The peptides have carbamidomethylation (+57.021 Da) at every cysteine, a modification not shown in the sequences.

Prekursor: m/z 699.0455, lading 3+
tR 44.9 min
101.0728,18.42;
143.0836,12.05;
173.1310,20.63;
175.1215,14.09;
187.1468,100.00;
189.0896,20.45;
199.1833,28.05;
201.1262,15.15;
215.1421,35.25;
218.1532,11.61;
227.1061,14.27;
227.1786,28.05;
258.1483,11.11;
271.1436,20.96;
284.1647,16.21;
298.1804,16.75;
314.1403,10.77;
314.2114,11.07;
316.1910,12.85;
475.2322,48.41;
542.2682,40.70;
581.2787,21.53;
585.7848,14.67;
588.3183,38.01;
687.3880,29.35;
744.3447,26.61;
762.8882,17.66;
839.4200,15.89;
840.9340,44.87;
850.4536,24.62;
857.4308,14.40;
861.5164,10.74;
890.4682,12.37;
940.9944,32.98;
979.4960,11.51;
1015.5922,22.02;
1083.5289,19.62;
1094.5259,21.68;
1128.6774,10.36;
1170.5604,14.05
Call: TITVGVTGGPHEQIMQEVAK (0.90)
PTMs: none
Elemental formula: C90H151N25O30S
Protein: Lipoprotein (metQ, A0A1D2KXD6)
Taxon: Brochothrix thermosphacta
Neutral mass: 2094.115 Da
Fragment ions: {"101.0728": "immonium Q", "187.1468": "a2", "201.1262": "y2-NH3", "215.1421": "b2", "218.1532": "y2", "258.1483": "int(TVG)", "298.1804": "b3-H2O", "314.2114": "int(ITV)", "316.1910": "b3", "762.8882": "y14²⁺", "840.9340": "y16²⁺", "890.4682": "y17²⁺", "940.9944": "y18²⁺"}

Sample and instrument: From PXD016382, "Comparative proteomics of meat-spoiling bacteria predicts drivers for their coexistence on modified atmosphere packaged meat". Sample details: material: bacterial cells; medium: meat simulation medium; time: exponential growth phase. Cleavage enzyme: trypsin. Measured on Q Exactive HF-X (HCD).